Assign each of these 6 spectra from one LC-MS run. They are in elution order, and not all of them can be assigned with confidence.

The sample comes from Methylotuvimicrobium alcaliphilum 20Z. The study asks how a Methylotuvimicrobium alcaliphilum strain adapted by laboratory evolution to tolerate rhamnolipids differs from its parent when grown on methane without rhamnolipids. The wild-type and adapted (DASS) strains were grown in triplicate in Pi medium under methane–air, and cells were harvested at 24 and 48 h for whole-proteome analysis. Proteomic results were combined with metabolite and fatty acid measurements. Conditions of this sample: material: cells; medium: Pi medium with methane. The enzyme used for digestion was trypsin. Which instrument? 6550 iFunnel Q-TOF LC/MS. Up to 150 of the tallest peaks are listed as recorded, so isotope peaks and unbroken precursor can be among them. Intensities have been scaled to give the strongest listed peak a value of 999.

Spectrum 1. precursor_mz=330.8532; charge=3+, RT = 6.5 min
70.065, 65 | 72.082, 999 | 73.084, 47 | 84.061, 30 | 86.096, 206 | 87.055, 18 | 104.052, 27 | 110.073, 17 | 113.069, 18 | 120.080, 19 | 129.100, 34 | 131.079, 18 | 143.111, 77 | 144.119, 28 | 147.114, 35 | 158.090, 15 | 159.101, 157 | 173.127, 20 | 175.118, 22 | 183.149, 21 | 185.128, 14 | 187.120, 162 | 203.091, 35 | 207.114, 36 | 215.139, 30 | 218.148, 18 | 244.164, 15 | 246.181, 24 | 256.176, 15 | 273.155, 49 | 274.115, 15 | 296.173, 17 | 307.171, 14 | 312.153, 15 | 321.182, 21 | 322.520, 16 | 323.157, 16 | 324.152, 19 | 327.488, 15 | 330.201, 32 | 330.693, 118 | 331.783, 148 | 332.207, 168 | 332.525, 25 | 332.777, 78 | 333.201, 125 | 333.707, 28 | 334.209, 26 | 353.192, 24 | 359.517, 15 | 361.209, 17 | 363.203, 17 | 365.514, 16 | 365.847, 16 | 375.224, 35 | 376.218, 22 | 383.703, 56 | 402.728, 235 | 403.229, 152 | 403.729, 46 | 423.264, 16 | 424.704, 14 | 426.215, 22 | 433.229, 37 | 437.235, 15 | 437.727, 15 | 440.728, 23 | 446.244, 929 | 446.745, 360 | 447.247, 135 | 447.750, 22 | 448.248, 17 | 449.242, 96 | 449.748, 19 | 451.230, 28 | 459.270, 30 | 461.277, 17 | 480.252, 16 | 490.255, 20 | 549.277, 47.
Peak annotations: y1 at 175.118 | y5 at 549.277 | y6^2 at 353.192 | y7^2 at 402.728 | y8^2 at 446.244 | y1-NH3 at 158.090 | y8-H2O^2 at 437.235 | y8-NH3^2 at 437.727 | internal VR at 256.176 | P immonium at 70.065 | V immonium at 72.082 | V immonium+i at 73.084 | y7^2+i at 403.229 | y7^2+2i at 403.729 | y8^2+i at 446.745 | y8^2+2i at 447.247 | y8^2+3i at 447.750
First choice: VSVRPGYGR, moderate, 80%

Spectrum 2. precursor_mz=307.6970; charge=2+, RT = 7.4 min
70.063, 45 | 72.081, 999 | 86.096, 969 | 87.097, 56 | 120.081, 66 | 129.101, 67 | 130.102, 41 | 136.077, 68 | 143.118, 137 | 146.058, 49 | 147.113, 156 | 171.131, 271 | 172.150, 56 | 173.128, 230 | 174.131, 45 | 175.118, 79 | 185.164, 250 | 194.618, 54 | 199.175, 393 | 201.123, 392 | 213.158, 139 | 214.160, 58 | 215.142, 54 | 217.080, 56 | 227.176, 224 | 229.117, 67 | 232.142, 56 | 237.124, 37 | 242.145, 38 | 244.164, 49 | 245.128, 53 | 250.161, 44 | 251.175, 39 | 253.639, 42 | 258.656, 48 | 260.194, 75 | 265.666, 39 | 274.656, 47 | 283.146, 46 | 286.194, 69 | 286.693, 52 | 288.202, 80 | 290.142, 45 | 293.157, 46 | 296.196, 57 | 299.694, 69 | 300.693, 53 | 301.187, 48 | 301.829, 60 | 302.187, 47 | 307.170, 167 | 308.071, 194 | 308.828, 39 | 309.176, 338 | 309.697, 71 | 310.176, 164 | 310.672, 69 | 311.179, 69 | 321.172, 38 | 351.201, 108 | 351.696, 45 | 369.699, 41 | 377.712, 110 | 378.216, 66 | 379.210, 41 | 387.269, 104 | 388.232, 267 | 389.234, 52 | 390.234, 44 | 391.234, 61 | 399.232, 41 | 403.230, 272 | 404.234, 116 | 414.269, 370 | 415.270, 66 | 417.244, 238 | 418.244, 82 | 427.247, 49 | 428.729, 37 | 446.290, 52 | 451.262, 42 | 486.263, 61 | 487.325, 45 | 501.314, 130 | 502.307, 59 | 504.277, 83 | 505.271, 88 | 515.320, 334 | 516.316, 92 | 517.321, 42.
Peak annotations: -
First choice: unknown

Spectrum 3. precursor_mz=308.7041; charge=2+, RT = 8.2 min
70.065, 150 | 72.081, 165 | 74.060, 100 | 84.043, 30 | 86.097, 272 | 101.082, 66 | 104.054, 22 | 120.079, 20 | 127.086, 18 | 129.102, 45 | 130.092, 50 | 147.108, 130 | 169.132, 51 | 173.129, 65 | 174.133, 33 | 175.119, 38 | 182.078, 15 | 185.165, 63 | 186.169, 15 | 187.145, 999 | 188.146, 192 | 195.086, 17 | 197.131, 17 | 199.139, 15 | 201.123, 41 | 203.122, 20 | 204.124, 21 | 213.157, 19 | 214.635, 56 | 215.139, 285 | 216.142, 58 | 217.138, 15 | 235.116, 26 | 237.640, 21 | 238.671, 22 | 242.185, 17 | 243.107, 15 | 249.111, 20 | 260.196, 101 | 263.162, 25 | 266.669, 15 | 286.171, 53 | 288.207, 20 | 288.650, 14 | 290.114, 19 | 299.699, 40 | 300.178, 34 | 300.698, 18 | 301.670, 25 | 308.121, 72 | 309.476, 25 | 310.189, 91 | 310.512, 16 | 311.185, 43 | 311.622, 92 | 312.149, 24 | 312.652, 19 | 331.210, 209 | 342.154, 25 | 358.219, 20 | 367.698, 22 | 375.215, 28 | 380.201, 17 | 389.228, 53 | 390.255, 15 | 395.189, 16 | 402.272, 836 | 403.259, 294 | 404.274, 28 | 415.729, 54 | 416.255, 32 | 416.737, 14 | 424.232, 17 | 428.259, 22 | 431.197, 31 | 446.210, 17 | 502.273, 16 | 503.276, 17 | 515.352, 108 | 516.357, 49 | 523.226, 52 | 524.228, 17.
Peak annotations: -
First choice: no confident match

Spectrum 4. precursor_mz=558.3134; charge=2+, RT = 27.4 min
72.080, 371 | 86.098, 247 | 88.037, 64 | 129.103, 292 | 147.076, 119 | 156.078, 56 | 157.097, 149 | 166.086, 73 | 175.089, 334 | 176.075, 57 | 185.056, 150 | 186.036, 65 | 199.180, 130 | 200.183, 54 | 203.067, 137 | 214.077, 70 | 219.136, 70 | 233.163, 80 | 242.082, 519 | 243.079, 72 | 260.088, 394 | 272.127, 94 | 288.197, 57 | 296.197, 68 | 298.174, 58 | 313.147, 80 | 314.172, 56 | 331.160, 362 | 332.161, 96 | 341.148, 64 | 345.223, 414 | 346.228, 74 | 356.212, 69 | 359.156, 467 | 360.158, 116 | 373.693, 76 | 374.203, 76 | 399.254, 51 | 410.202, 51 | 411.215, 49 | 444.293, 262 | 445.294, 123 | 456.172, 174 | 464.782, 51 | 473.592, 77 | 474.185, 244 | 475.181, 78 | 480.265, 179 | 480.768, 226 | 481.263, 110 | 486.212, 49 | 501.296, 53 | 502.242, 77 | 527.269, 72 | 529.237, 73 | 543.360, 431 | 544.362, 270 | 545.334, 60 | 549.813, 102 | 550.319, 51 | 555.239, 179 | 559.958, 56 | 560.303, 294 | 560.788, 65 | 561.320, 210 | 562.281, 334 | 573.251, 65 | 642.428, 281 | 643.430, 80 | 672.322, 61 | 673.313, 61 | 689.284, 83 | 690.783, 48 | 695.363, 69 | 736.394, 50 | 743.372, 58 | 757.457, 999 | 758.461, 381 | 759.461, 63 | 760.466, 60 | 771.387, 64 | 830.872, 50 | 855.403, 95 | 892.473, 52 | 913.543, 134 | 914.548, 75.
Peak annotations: -
First choice: not identified

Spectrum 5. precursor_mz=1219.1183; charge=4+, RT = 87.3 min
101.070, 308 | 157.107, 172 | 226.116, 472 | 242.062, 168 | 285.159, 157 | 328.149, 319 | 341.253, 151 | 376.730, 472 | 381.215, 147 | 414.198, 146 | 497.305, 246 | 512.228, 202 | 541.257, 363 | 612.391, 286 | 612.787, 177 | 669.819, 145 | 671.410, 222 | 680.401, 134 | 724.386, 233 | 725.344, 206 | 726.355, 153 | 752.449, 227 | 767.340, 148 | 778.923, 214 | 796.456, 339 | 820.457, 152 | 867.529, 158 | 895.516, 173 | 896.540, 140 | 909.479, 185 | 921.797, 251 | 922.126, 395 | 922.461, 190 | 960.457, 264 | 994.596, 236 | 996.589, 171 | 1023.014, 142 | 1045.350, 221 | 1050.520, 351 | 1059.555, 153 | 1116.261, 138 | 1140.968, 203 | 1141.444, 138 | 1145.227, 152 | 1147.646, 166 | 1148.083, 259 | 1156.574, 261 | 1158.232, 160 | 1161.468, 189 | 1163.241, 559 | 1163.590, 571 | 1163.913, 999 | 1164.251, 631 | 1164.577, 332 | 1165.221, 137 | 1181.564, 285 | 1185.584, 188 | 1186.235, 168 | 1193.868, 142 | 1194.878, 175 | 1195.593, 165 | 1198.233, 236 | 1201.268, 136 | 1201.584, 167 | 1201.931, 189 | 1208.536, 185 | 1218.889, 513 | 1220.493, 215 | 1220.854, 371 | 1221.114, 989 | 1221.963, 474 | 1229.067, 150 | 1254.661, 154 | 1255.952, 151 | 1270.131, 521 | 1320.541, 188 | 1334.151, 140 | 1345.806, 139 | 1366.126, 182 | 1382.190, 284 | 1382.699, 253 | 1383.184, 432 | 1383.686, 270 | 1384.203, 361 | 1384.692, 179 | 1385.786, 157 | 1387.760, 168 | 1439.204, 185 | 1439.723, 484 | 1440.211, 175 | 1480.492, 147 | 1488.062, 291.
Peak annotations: -
First choice: no peptide assigned

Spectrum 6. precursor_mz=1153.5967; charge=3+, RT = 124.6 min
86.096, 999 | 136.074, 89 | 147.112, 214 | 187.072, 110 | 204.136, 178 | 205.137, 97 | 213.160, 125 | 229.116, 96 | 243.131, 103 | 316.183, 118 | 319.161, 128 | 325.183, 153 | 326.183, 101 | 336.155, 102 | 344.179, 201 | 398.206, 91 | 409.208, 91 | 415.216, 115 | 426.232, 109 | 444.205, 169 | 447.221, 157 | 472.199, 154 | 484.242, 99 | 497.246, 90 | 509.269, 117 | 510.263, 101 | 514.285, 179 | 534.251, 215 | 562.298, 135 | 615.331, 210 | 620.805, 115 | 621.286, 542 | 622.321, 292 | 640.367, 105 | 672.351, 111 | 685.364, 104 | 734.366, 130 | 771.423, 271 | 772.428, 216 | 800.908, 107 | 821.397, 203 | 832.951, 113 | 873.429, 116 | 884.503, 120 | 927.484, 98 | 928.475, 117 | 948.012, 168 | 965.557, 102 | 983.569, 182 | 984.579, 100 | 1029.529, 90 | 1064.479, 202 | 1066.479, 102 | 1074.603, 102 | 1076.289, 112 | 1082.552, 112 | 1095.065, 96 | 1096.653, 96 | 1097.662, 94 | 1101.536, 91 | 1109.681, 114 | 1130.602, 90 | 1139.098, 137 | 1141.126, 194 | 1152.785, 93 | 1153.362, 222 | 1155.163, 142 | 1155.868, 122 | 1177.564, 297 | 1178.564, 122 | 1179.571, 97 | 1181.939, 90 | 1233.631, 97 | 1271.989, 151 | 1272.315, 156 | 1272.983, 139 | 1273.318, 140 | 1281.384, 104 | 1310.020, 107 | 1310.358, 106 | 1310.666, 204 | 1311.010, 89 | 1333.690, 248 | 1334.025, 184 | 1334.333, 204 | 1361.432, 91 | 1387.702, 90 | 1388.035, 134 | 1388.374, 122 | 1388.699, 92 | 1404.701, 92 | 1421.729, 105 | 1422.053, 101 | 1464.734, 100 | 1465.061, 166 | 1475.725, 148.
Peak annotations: -
First choice: unknown